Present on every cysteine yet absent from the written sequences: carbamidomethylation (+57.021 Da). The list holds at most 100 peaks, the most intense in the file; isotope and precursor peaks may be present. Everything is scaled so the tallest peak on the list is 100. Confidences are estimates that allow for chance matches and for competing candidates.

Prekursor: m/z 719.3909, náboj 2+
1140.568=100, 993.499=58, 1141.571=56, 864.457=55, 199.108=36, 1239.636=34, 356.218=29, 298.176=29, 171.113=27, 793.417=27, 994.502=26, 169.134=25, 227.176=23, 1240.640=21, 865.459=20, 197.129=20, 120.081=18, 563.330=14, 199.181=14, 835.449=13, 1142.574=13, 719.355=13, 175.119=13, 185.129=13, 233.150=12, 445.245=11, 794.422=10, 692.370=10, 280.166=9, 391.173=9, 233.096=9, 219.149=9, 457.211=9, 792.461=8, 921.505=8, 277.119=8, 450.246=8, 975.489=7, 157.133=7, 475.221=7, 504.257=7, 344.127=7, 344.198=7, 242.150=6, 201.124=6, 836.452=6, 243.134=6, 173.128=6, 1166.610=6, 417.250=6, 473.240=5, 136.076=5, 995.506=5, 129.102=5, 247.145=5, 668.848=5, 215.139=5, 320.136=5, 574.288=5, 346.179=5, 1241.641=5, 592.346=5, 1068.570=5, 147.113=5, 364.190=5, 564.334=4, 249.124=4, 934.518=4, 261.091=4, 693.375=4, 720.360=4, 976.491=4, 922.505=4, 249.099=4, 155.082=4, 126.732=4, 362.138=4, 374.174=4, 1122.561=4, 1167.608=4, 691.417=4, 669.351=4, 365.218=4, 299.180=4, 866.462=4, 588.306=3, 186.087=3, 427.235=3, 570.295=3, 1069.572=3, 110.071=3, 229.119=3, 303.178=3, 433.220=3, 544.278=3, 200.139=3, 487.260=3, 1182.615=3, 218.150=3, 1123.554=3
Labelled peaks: 147.113 y1 +K, 218.150 y2 +A, 365.218 y3 +F, 592.346 y5 +NL, 691.417 y6 +V, 792.461 y7 +T, 921.505 y8 +E, 1068.570 y9 +F, 1182.615 y10 +N, 185.129 b2 +LA, 129.102 y1-H2O, 200.139 y2-H2O, 201.124 y2-NH3, 157.133 a2, 120.081 imm(F), 922.505 y8 isotope, 1069.572 y9 isotope
Possible identities:
#1 LAANFETVNLFAK (confidence 0.90)
Mods: none | Elemental formula: C67H104N16O19 | Calculated monoisotopic mass: 1436.7664 Da | Source protein: NADH-quinone oxidoreductase subunit NuoF (nuoF, A0A857DMI9) | Precursor neutral mass: 1436.767 Da | Order not fixed by the main ion series: L1-A2, N9-L10
Apparently also in the isolation window: TPVFEATELFQR, charge 2, m/z 719.37; its peaks: 175.119 y1, 199.108 b2, 298.176 b3, 303.178 y2, 445.245 b4, 450.246 y3, 563.330 y4, 574.288 b5, 692.370 y5, 793.417 y6, 864.457 y7, 993.499 y8, 1140.568 y9, 1239.636 y10

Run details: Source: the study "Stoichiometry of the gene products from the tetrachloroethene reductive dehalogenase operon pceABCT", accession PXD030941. The sample analysed here came from Dehalobacter restrictus. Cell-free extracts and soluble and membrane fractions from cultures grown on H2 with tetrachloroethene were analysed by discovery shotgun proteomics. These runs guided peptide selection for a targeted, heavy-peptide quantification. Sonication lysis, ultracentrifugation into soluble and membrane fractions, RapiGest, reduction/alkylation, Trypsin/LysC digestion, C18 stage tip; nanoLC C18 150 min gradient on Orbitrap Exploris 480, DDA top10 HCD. The proteins underwent trypsin digestion. Precursors were fragmented using HCD; instrument: Orbitrap Exploris 480.